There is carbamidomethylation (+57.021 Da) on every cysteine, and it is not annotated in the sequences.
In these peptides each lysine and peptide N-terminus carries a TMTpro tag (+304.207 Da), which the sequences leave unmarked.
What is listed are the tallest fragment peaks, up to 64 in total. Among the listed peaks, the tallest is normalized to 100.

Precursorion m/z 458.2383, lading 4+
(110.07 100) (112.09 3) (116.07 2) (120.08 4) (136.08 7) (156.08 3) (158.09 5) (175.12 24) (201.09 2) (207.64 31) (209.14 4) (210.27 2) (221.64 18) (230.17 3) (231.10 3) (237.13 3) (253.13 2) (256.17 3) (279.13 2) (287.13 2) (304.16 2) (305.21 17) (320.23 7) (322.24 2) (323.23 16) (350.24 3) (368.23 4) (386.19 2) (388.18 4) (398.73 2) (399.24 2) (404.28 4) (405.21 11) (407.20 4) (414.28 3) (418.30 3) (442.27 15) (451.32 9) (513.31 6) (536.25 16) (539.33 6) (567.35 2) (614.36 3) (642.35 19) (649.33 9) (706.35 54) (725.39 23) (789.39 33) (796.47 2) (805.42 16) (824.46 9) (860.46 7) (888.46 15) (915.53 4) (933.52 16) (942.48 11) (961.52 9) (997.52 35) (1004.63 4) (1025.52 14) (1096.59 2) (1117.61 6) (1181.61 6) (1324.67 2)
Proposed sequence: HAEM[+15.9949]VHVGLMTER [99%]
PTMs: oxidation on M4
Monoisotopic mass: 1828.9249 Da
Matched intensity: 77%
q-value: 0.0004
Source protein: Adenylyl cyclase-associated protein (CAP1, A0A9F2QYB0)
Measured neutral mass: 1828.924 Da
Peak labels:
  110.07 immonium H
  112.09 immonium R-NH3
  158.09 y1-NH3
  175.12 y1
  201.09 internal AE
  209.14 internal VH-CO
  221.64 b1(2+)
  231.10 internal TE
  237.13 internal VH
  287.13 y2-NH3
  304.16 y2
  305.21 cleaved tag
  386.19 b4-H2O(2+)
  388.18 y3-NH3
  405.21 y3
  414.28 a1
  442.27 b1
  513.31 b2
  536.25 y4
  614.36 a3
  642.35 b3
  649.33 y5
  706.35 y6
  725.39 b4-CH4SO
  789.39 b4
  805.42 y7
  824.46 b5-CH4SO
  860.46 a5
  888.46 b5
  942.48 y8
  961.52 b6-CH4SO
  997.52 a6
  1025.52 b6
  1117.61 b8-CH4SO
  1181.61 b8
  1324.67 y12-CH4SO

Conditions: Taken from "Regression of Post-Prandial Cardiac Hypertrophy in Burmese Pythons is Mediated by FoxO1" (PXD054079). The sample originates from Python bivittatus. Recorded for this sample: material: heart ventricle tissue; mixed: pooled feeding timepoints (TMT multiplex). Protein cleavage by trypsin. These spectra were measured on Q Exactive HF-X. Multiply charged fragments may be listed at their singly charged m/z, since the data were charge-deconvoluted.